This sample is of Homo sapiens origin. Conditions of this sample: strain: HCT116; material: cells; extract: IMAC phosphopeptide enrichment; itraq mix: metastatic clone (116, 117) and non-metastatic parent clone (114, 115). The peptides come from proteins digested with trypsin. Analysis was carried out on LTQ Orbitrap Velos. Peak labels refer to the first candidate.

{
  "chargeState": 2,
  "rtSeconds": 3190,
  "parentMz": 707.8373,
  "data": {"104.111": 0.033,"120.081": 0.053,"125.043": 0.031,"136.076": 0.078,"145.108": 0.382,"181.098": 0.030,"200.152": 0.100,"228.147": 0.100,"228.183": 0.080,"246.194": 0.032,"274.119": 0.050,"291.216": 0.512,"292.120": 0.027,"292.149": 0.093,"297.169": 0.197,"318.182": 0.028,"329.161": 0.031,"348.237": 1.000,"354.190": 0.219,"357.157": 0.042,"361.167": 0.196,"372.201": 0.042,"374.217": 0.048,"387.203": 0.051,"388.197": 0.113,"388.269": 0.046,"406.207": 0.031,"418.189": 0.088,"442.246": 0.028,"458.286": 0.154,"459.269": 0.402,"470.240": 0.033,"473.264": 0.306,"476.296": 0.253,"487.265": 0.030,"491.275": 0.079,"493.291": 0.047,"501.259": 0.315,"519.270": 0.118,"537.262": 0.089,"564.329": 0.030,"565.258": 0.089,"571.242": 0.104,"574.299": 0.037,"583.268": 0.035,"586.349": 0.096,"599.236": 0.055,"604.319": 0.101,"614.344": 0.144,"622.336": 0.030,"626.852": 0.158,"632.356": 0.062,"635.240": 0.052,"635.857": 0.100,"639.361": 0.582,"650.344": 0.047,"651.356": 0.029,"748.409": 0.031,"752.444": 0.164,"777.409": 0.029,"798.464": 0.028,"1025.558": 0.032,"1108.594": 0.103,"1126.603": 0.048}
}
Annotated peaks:
291.216: y1
348.237: y2
476.296: y3
639.361: y4
752.444: y5
292.149: b1
458.286: y3-H2O
459.269: y3-NH3
622.336: y4-NH3
1025.558: y8-H3PO4
361.167: b2-H3PO4
418.189: b3-H3PO4
565.258: b4-H3PO4
599.236: b4-CH4SO
318.182: int. GFI
120.081: imm. F
136.076: imm. Y
145.108: intact tag
Assignment: [iTRAQ4plex]-M[Oxidation]S[Phospho]GFIYQGK[iTRAQ4plex] (99%)
Mods: an iTRAQ 4-plex tag on the N-terminus, oxidation on M1, phosphorylation on S2 and an iTRAQ 4-plex tag on K9
Bond coverage: 6 of 8
Observed mass: 1413.660 Da
Order taken from the database: S2-F4